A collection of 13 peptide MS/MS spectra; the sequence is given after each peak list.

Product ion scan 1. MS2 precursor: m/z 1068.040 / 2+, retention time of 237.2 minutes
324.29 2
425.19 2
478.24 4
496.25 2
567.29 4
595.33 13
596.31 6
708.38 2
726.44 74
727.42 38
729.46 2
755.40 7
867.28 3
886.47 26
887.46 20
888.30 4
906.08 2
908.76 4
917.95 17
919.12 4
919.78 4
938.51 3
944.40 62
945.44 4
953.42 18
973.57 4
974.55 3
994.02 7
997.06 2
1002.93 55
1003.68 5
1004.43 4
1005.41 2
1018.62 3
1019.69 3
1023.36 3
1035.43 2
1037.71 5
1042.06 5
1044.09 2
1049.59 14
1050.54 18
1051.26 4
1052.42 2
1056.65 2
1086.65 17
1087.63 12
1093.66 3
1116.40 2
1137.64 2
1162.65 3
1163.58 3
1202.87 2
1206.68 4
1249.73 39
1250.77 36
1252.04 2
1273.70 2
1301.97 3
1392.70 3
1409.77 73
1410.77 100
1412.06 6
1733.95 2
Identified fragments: 726.44 y7, 886.47 y8 +C(cam), 1049.59 y9 +Y, 1162.65 y10 +I, 729.46 b5, 973.57 b7 +DE, 1086.65 b8 +I, 1249.73 b9 +Y, 1409.77 b10 +C(cam), 708.38 y7-H2O, 1273.70 y11-H2O, 1392.70 b10-NH3, 727.42 y7 isotope, 974.55 b7 isotope, 1087.63 b8 isotope, 1250.77 b9 isotope
Sequence: (tmt)-EGILSDEIYC(cam)PPETAVL - 0.90
Elemental formula: C92[13C]4H152N19[15N]O32S
Theoretical neutral mass: 2134.0707 Da
Bond coverage: 5 of 16
Protein match: Ezrin (Ezr, P31977)
Location: 108-124
Cleavage: one end was not made by the enzyme
Order not shown by the fragments: E1-S5, D6-E7, P11-L17

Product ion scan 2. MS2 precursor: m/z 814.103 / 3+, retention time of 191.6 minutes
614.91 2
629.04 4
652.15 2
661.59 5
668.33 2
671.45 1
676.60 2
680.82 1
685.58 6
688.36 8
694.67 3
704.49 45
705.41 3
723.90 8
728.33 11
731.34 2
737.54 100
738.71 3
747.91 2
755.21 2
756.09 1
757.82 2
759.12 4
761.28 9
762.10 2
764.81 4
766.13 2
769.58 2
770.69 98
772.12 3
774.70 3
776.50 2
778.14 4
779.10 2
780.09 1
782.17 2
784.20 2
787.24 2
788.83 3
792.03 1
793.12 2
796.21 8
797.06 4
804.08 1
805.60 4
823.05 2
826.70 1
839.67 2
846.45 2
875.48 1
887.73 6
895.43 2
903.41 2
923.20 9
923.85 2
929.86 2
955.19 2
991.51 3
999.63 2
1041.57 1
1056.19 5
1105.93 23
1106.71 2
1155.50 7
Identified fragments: 796.21 y7, 629.04 b10++, 685.58 b11++ +L, 759.12 b12++ +F, 923.20 b15++ +QEA, 991.51 b16++ +H, 1056.19 b17++ +E, 704.49 b17+++, 1105.93 b18++ +V, 737.54 b18+++, 770.69 b19+++ +V, 797.06 y7 isotope
Sequence: (tmt)-QRVEAAVGESLFQEAHEVVL - 0.98
Elemental formula: C105[13C]4H175N28[15N]O34
Theoretical neutral mass: 2439.2961 Da
Bond coverage: 9 of 19
Protein match: glutathione transferase (Gstt3, A0A8I6GKZ0)
Location: 253-272
Cleavage: one end was not made by the enzyme
Order not shown by the fragments: Q1-S10, E14-A15

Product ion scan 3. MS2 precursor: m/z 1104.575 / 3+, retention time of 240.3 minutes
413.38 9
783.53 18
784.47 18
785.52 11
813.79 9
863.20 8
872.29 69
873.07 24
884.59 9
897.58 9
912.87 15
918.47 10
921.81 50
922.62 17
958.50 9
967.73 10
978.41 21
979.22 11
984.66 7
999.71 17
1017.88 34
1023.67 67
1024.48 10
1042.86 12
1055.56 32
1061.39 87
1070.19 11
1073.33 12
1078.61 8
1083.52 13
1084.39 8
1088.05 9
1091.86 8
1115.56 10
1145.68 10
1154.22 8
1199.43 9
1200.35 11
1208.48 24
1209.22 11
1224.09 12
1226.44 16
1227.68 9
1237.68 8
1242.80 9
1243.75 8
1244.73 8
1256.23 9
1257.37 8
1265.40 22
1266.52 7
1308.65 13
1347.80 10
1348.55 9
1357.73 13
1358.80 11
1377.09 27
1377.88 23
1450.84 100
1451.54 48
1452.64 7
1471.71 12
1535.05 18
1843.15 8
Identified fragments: 413.38 y4, 784.47 y7 +SHF, 897.58 y8 +L, 1083.52 y10 +DA, 1357.73 y12 +NC(cam), 1265.40 y23++, 783.53 b6, 884.59 b7 +T, 872.29 b15++, 921.81 b16++ +V, 978.41 b17++ +L, 1115.56 b19++ +NC(cam), 1208.48 b21++ +DA, 1308.65 b23++ +LS, 1377.09 b24++ +H, 863.20 b15-H2O++, 1084.39 y10 isotope, 1358.80 y12 isotope
Sequence: (tmt)-AVGNIVTGTDEQTQVVLNC(cam)DALSHFPALL - 0.90
Elemental formula: C142[13C]4H236N37[15N]O47S
Theoretical neutral mass: 3310.7070 Da
Bond coverage: 11 of 28
Protein match: Karyopherin subunit alpha 4 (Kpna4, F7FQB8)
Location: 407-435
Cleavage: one end was not made by the enzyme
Order not shown by the fragments: A1-V6, G8-V15, N18-C19, D20-A21, P26-L29

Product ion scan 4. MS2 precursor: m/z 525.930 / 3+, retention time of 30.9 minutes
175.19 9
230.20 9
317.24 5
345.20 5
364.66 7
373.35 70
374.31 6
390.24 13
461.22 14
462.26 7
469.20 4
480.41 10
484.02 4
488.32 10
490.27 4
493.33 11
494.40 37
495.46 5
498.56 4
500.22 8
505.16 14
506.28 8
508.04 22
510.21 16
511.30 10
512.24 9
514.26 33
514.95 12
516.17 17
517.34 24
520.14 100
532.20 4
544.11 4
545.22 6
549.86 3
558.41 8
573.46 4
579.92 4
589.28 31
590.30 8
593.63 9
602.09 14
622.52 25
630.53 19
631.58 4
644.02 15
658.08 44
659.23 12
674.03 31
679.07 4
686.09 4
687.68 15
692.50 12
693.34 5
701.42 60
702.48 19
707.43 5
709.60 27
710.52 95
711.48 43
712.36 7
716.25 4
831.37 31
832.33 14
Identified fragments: 175.19 y1 +R, 390.24 y4 +GAS, 461.22 y5 +A, 532.20 y6 +A, 589.28 y7 +G, 373.35 y8++ +R, 516.17 y12++, 573.46 y14++ +GG, 630.53 y16++ +GG, 317.24 b1 +(tmt)-S, 488.32 b4 +GGG, 545.22 b5 +G, 716.25 b8 +GGG, 831.37 b9 +D, 494.40 b10++ +R, 558.41 b12++ +GA, 622.52 b14++ +AG, 658.08 b15++ +A, 701.42 b16++ +S, 692.50 b16-H2O++, 602.09 y15++ or b6, 520.14 precursor-H2O+++, 590.30 y7 isotope, 832.33 b9 isotope
Sequence: (tmt)-SGGGGGGGDRGAAGASR - 0.99
Elemental formula: C57[13C]4H103N24[15N]O24
Theoretical neutral mass: 1574.7712 Da
Bond coverage: 13 of 16
Cleavage: one end was not made by the enzyme
Order not shown by the fragments: none

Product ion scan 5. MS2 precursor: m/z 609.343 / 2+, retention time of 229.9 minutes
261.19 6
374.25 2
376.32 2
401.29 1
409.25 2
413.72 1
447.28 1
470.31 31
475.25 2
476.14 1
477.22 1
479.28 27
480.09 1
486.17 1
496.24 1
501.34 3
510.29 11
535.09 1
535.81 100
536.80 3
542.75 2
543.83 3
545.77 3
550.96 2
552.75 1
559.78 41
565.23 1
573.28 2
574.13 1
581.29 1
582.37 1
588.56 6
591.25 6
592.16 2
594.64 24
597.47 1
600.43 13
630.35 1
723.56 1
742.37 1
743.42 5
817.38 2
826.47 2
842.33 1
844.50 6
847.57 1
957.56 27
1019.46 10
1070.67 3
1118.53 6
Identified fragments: 261.19 y2 +LE, 374.25 y3 +L, 475.25 y4 +T, 588.56 y5 +L, 743.42 b5, 844.50 b6 +T, 957.56 b7 +L, 1070.67 b8 +L, 600.43 precursor-H2O++
Sequence: (tmt)-EGDVLTLLE - 0.90
Elemental formula: C51[13C]4H93N10[15N]O19
Theoretical neutral mass: 1216.6754 Da
Bond coverage: 5 of 8
Protein match: Small ribosomal subunit protein eS28 (Rps28, P62859)
Location: 52-60
Cleavage: one end was not made by the enzyme
Order not shown by the fragments: E1-V4

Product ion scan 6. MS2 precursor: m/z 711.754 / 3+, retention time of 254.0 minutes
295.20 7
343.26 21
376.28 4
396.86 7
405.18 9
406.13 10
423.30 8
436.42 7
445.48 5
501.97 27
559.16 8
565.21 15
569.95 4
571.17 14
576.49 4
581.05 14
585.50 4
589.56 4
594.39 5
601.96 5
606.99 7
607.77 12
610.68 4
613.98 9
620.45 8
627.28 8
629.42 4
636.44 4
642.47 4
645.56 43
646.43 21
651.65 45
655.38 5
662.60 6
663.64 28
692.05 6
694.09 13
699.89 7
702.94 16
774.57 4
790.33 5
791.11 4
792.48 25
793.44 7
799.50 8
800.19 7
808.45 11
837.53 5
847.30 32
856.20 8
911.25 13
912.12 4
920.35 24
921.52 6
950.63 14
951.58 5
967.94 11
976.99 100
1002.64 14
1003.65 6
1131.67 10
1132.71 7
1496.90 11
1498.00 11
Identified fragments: 295.20 y2 +IY, 423.30 y3 +Q, 808.45 y7, 1131.67 y10 +PII, 343.26 b1 +(tmt)-L, 594.39 b4 +PPG, 792.48 b6 +PT, 1002.64 b8 +PL, 501.97 b8++, 606.99 b10++ +PI, 663.64 b11++ +I, 692.05 b12++ +G, 1496.90 b13 +N, 799.50 b14++ +T, 856.20 b15++ +L, 920.35 b16++ +Q, 976.99 b17++ +I, 405.18 y3-H2O, 406.13 y3-NH3, 774.57 b6-H2O, 847.30 b15-H2O++, 911.25 b16-H2O++, 793.44 b6 isotope, 1003.65 b8 isotope, 1132.71 y10 isotope, 1498.00 b13 isotope
Sequence: (tmt)-LPPGPTPLPIIGNTLQIY - 0.90
Elemental formula: C99[13C]4H166N21[15N]O26
Theoretical neutral mass: 2132.2448 Da
Bond coverage: 12 of 17
Protein match: Cytochrome P450 2C11 (Cyp2c11, P08683)
Location: 29-46
Cleavage: one end was not made by the enzyme
Order not shown by the fragments: P2-G4, P5-T6, P7-L8, P9-I10

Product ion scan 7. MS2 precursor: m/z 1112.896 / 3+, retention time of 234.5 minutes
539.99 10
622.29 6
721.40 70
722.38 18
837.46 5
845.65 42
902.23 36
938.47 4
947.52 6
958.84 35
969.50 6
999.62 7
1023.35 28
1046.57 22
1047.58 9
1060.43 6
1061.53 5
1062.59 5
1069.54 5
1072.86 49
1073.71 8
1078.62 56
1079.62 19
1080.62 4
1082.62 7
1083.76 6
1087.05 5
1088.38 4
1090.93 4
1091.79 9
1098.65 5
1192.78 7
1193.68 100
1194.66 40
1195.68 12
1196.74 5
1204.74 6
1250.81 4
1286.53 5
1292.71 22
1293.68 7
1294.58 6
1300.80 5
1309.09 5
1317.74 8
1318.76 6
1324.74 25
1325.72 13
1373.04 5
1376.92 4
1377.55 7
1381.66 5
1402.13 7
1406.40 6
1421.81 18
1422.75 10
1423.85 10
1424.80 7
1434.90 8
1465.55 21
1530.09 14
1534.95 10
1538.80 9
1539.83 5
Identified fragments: 1078.62 y7, 539.99 y7++, 1193.68 y8 +D, 1292.71 y9 +V, 1421.81 y10 +E, 1534.95 y11 +I, 622.29 b3 +(tmt)-DNY, 721.40 b4 +V, 947.52 b6 +PE, 1046.57 b7 +V, 1204.74 b9 +SA, 1317.74 b10 +L, 845.65 b13++ +DQE, 902.23 b14++ +I, 958.84 b15++ +I, 1023.35 b16++ +E, 1072.86 b17++ +V, 1465.55 b22++, 1530.09 b23++ +E, 722.38 b4 isotope, 1047.58 b7 isotope, 1079.62 y7 isotope, 1194.66 y8 isotope, 1293.68 y9 isotope, 1318.76 b10 isotope, 1422.75 y10 isotope
Sequence: (tmt)-DNYVPEVSALDQEIIEVDPDTK(tmt)EM(ox)L - 0.99
Elemental formula: C140[13C]8H236N30[15N]2O52S
Theoretical neutral mass: 3335.6736 Da
Bond coverage: 14 of 24
Cleavage: one end was not made by the enzyme
Order not shown by the fragments: D1-Y3, P5-E6, S8-A9, D11-E13, P19-K22, M24-L25

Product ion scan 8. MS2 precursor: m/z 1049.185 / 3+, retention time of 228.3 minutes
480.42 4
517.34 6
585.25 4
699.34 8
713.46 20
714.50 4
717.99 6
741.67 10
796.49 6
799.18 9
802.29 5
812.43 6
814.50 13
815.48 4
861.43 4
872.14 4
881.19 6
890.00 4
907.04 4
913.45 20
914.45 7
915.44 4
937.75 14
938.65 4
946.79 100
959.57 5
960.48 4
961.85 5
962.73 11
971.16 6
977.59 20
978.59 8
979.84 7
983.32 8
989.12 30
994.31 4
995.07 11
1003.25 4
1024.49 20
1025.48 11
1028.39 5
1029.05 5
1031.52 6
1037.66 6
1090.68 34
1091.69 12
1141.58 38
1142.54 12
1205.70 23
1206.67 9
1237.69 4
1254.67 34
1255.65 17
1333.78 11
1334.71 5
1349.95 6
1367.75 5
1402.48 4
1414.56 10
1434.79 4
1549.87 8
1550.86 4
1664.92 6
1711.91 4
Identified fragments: 585.25 y4, 699.34 y5 +N, 812.43 y6 +L, 913.45 y7 +T, 1141.58 y9 +VE, 1254.67 y10 +I, 1367.75 y11 +I, 741.67 y12++ +N, 799.18 y13++ +D, 1711.91 y14 +D, 907.04 y15++ +T, 971.16 y16++ +Q, 1402.48 y24++, 517.34 b3 +(tmt)-LSS, 713.46 b5 +PV, 814.50 b6 +T, 977.59 b7 +Y, 1090.68 b8 +I, 1205.70 b9 +D, 1333.78 b10 +Q, 1434.79 b11 +T, 1549.87 b12 +D, 1664.92 b13 +D, 890.00 b14++ +N, 946.79 b15++ +I, 1003.25 b16++ +I, 1414.56 b23++, 989.12 b24+++ +H, 1024.49 y8-H2O, 1237.69 y10-NH3, 796.49 b6-H2O, 959.57 b7-H2O, 937.75 b15-H2O++, 714.50 b5 isotope, 815.48 b6 isotope, 914.45 y7 isotope, 978.59 b7 isotope, 1091.69 b8 isotope, 1142.54 y9 isotope, 1206.67 b9 isotope, 1255.65 y10 isotope, 1334.71 b10 isotope, 1550.86 b12 isotope
Sequence: (tmt)-LSSPVTYIDQTDDNIIVETLNHEHY - 0.99
Elemental formula: C136[13C]4H214N33[15N]O48
Theoretical neutral mass: 3144.5454 Da
Bond coverage: 20 of 24
Protein match: Amine oxidase [flavin-containing] A (Maoa, P21396)
Location: 240-264
Cleavage: one end was not made by the enzyme
Order not shown by the fragments: P4-V5, V17-E18, H22-E23

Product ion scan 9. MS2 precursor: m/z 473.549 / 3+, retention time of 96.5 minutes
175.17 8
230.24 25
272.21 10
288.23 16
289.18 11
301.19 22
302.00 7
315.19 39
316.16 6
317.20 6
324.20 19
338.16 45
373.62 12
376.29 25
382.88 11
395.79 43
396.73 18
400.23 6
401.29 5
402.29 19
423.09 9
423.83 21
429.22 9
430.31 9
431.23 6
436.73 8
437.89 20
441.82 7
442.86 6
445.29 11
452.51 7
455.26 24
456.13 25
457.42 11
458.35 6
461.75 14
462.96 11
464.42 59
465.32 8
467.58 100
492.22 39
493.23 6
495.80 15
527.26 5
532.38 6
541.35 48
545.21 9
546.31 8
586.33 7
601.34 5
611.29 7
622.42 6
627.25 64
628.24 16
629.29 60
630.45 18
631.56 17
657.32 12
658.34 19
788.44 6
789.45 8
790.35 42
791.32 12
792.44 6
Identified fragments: 175.17 y1 +R, 338.16 y2 +Y, 627.25 y4 +C(cam)E, 790.35 y5 +Y, 395.79 y5++, 464.42 y6++ +H, 492.22 b2 +(tmt)-FD, 629.29 b3 +H, 315.19 b3++, 541.35 b6++ +YC(cam)E, 611.29 b3-H2O, 601.34 a3, 467.58 precursor-H2O+++, 493.23 b2 isotope, 628.24 y4 isotope, 630.45 b3 isotope, 791.32 y5 isotope
Sequence: (tmt)-FDHYC(cam)EYR - 0.99
Elemental formula: C61[13C]4H88N15[15N]O18S
Theoretical neutral mass: 1417.6288 Da
Bond coverage: 5 of 7
Cleavage: one end was not made by the enzyme
Order not shown by the fragments: F1-D2, C5-E6

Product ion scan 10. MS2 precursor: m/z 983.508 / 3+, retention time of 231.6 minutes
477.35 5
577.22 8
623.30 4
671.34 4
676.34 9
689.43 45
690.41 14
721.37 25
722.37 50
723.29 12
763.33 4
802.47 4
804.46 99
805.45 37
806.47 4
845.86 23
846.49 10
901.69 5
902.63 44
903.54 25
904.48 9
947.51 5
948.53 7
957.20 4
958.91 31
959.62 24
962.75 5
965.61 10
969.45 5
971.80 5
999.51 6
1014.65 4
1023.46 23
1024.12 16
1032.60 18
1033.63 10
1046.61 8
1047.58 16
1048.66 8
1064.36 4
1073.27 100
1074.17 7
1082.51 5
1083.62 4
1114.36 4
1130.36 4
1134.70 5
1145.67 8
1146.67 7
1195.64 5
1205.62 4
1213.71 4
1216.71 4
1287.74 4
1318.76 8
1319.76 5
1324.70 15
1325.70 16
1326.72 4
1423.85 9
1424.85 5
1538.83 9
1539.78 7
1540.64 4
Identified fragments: 477.35 y2 +TK(tmt), 689.43 y4 +PD, 804.46 y5 +D, 903.54 y6 +V, 1032.60 y7 +E, 1145.67 y8 +I, 1114.36 y18++, 623.30 b3 +(tmt)-DN(deam)Y, 722.37 b4 +V, 948.53 b6 +PE, 1047.58 b7 +V, 1134.70 b8 +S, 1205.62 b9 +A, 1318.76 b10 +L, 845.86 b13++ +DQE, 902.63 b14++ +I, 958.91 b15++ +I, 1023.46 b16++ +E, 1073.27 b17++ +V, 671.34 y4-H2O, 802.47 b5-NH3, 690.41 y4 isotope, 723.29 b4 isotope, 805.45 y5 isotope, 904.48 y6 isotope, 1033.63 y7 isotope, 1048.66 b7 isotope, 1146.67 y8 isotope, 1319.76 b10 isotope
Sequence: (tmt)-DN(deam)YVPEVSALDQEIIEVDPDTK(tmt) - 0.95
Elemental formula: C124[13C]8H208N26[15N]2O47
Theoretical neutral mass: 2947.4956 Da
Bond coverage: 14 of 21
Order not shown by the fragments: D1-Y3, P5-E6, D11-E13, P19-D20, T21-K22

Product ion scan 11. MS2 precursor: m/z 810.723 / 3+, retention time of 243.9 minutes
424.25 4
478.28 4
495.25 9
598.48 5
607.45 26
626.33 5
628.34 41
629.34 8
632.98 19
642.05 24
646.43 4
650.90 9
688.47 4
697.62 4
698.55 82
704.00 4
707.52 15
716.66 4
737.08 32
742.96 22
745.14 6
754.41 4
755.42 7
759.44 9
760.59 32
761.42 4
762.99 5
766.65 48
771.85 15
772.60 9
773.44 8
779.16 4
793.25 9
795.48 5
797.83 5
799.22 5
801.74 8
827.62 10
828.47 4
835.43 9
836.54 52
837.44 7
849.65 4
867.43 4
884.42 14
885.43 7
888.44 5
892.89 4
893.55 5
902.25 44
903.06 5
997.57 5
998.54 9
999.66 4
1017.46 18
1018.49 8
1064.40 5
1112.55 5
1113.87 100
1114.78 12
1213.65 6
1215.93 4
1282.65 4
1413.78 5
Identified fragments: 628.34 y6, 759.44 y7 +M, 888.44 y8 +E, 1017.46 y9 +E, 688.47 b4, 835.43 b5 +F, 998.54 b6 +Y, 1112.55 b7 +N, 1213.65 b8 +T, 607.45 b8++, 650.90 b9++ +S, 1413.78 b10 +I, 707.52 b10++, 771.85 b11++ +E, 836.54 b12++ +E, 902.25 b13++ +M, 1113.87 b17++, 1282.65 b9-H2O, 642.05 b9-H2O++, 698.55 b10-H2O++, 762.99 b11-H2O++, 827.62 b12-H2O++, 892.89 b13-H2O++, 629.34 y6 isotope, 999.66 b6 isotope, 1018.49 y9 isotope
Sequence: (tmt)-DIETFYNTSIEEMPLNVAD - 0.99
Elemental formula: C104[13C]4H165N22[15N]O38S
Theoretical neutral mass: 2429.1511 Da
Bond coverage: 11 of 18
Cleavage: one end was not made by the enzyme
Order not shown by the fragments: D1-T4, P14-V17, A18-D19

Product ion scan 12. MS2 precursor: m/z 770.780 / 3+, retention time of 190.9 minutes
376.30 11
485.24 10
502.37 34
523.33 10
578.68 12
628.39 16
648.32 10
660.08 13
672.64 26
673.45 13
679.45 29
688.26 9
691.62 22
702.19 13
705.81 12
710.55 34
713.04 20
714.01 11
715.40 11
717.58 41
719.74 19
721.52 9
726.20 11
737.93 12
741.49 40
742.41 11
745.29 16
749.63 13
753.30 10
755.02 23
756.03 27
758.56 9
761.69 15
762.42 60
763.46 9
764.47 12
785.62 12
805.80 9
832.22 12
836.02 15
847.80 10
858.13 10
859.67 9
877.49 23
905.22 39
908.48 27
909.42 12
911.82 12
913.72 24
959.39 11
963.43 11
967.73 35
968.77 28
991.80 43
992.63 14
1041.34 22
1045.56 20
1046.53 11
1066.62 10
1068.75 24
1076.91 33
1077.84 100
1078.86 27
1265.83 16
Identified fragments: 376.30 y1 +K(tmt), 762.42 y4 +SWL, 877.49 y5 +D, 832.22 y10++, 913.72 y11++ +Y, 963.43 y12++ +V, 991.80 y13++ +G, 485.24 b3 +(tmt)-VGV, 648.32 b4 +Y, 660.08 b8++, 717.58 b9++ +D, 911.82 b12++ +DSW, 967.73 b13++ +L, 763.46 y4 isotope
Sequence: (tmt)-VGVYEALK(tmt)DDSWLK(tmt) - 0.99
Elemental formula: C99[13C]12H175N20[15N]3O29
Theoretical neutral mass: 2309.3240 Da
Bond coverage: 9 of 13
Protein match: Malate dehydrogenase, cytoplasmic (Mdh1, O88989)
Location: 207-220
Cleavage: one end was not made by the enzyme
Order not shown by the fragments: E5-K8, S11-W12

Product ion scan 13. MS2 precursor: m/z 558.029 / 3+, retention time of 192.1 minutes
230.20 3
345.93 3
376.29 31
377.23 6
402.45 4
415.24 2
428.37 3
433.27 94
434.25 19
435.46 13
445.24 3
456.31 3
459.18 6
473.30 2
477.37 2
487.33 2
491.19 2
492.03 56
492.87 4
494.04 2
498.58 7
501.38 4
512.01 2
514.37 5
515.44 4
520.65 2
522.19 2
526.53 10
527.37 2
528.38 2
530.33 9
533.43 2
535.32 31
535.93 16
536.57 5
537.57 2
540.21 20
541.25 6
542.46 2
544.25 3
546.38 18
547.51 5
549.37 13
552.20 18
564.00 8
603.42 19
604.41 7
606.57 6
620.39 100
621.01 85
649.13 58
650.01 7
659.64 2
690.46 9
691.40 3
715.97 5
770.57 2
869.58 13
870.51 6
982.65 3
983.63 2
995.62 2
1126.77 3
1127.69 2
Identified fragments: 376.29 y1 +K(tmt), 433.27 y2 +G, 546.38 y3 +I, 603.42 y4 +G, 690.46 y5 +S, 402.45 y6++ +I, 456.31 b2 +(tmt)-IL, 770.57 b6, 869.58 b7 +V, 982.65 b8 +I, 492.03 b8++, 535.32 b9++ +S, 1126.77 b10 +G, 564.00 b10++, 620.39 b11++ +I, 649.13 b12++ +G, 528.38 y3-H2O, 526.53 b9-H2O++, 428.37 a2, 552.20 precursor-H2O+++, 377.23 y1 isotope, 434.25 y2 isotope, 547.51 y3 isotope, 604.41 y4 isotope, 691.40 y5 isotope, 870.51 b7 isotope, 983.63 b8 isotope, 1127.69 b10 isotope
Sequence: (tmt)-ILVTGGVISGIGK(tmt) - 0.99
Elemental formula: C71[13C]8H140N16[15N]2O20
Theoretical neutral mass: 1671.0700 Da
Bond coverage: 8 of 12
Cleavage: one end was not made by the enzyme
Order not shown by the fragments: I1-L2, V3-G6

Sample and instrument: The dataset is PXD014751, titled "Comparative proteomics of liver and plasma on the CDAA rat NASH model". This sample is of Rattus norvegicus origin. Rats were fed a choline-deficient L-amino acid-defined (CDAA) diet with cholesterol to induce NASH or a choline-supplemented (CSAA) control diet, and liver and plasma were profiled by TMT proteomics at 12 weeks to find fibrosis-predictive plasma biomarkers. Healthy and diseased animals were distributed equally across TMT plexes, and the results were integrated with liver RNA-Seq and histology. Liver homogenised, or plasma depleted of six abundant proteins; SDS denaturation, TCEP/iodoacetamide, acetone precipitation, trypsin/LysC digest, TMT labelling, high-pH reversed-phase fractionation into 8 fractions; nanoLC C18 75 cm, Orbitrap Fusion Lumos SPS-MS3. Experimental condition: strain: Han Wistar (RjHan:WI); time: 12 weeks on diet; diet: CDAA and CSAA animals mixed in one TMT plex. Digestion: trypsin. How were the spectra acquired? On Orbitrap Fusion Lumos, using CID. Low-resolution MS/MS; allow 0.5 m/z on fragment masses.